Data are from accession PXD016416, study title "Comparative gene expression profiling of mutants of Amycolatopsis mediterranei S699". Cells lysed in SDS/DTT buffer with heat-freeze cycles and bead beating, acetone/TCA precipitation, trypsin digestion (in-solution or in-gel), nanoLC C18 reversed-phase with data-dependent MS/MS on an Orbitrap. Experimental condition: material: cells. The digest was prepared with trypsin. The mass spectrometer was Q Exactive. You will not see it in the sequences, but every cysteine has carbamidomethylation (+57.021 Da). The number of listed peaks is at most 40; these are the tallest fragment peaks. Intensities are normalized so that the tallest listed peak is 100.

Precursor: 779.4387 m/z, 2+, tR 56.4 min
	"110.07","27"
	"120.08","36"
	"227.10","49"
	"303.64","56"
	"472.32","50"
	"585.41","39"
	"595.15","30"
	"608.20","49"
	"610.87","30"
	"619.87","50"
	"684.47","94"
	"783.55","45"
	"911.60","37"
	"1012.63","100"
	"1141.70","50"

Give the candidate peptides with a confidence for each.
FGDPETQVVLALLR
ID confidence: 99%
Close rivals: none found

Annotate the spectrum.
472.32 y4, 585.41 y5, 684.47 y6, 783.55 y7, 911.60 y8, 1012.63 y9, 1141.70 y10, 619.87 y11²⁺, 610.87 y11-H2O²⁺, 227.10 internal PE, 120.08 F immonium

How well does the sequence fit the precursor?
The calculated m/z equals 779.4354; accordingly, the error equals +4.2 ppm.

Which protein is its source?
Phosphoribosylamine--glycine ligase (purD, A0A9R0P7T9), residues 282 to 295.

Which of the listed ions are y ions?
y4, y5, y6, y7, y8, y9, y10 and y11.

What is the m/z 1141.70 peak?
m/z 1141.70, ion y10, the last 10 residues (ETQVVLALLR), charge 1+.